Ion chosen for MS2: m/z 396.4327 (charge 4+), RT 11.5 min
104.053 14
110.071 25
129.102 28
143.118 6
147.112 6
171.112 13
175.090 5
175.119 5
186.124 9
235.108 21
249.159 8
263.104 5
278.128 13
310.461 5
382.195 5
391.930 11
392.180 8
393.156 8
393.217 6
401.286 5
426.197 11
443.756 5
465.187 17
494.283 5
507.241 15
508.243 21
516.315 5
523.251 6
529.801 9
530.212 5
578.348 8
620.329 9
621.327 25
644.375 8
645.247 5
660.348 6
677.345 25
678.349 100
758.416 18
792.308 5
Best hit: EGKEPIHFDHDCR
Estimated confidence: 0.99
Mods: none
Formula: C67H99N21O22S
Monoisotopic mass: 1581.6994 Da
Matched intensity: 24%
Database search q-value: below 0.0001
Source protein: 4Fe-4S ferredoxin iron-sulfur binding domain protein (Amuc_0984, B2UQS8)
Precursor neutral mass: 1581.702 Da
Fragment matches: 110.07: imm(H), 175.12: y(1)+, 278.13: y(2)+, 310.46: y(7)+++, 391.93: prec-H2O++++, 392.18: prec-NH3++++, 393.16: y(3)+, 426.20: b(4)-H2O+, 465.19: y(7)++, 523.25: b(5)-H2O+, 530.21: y(4)+, 645.25: y(5)+, 792.31: y(6)+
Probably co-isolated: MATKNGADIIR (3+, m/z 397.22): 401.29: y(3)+, 516.32: y(4)+, 644.38: y(6)+, 758.42: y(7)+

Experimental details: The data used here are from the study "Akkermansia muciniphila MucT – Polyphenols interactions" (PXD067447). The sample under study is from Akkermansia muciniphila ATCC BAA-835. Recorded for this sample: strain: MucT (ATCC BAA-835); material: cells; medium: basal medium; treatment: vehicle control; time: 12 h. Digest: trypsin. Measured on Orbitrap Exploris 480 (HCD).